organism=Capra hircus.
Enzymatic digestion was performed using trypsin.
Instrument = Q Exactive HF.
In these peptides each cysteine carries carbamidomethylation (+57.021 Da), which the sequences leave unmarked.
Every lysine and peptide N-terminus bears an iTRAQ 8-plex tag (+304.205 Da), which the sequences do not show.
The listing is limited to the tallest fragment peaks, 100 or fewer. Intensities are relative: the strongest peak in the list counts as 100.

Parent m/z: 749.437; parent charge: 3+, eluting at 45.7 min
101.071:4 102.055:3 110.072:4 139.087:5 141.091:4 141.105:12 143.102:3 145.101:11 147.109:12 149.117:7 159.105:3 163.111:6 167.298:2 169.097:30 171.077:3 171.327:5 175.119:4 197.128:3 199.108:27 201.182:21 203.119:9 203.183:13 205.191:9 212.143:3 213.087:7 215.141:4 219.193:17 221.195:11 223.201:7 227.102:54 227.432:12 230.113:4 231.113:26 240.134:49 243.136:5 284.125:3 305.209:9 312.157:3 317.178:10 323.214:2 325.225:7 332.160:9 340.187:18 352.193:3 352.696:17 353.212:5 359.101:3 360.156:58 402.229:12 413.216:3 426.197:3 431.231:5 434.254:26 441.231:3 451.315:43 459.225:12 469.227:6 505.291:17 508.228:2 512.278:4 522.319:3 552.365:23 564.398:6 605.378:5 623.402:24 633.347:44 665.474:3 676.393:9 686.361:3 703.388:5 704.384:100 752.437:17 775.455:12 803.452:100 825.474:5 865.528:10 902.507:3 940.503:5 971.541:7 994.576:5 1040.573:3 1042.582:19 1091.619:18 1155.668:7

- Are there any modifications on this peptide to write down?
  No, none to report.

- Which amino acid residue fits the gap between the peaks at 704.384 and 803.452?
  Gap: 99.068 | Match: valine (V) | Residue mass: 99.068

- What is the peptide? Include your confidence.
  EAQAVPAALPELEATK
P(correct): 90%

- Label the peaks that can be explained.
  451.315 (y1) | 552.365 (y2) | 623.402 (y3) | 752.437 (y4) | 865.528 (y5) | 994.576 (y6) | 1091.619 (y7) | 434.254 (b1) | 505.291 (b2) | 633.347 (b3) | 704.384 (b4) | 803.452 (b5) | 971.541 (b7) | 1042.582 (b8) | 1155.668 (b9) | 676.393 (a4) | 775.455 (a5) | 169.097 (int. PA) | 197.128 (int. VP) | 199.108 (int. PE-CO) | 227.102 (int. PE) | 240.134 (int. PAA) | 340.187 (int. LPE) | 469.227 (int. PELE) | 101.071 (immonium Q) | 102.055 (immonium E) | 305.209 (cleaved tag)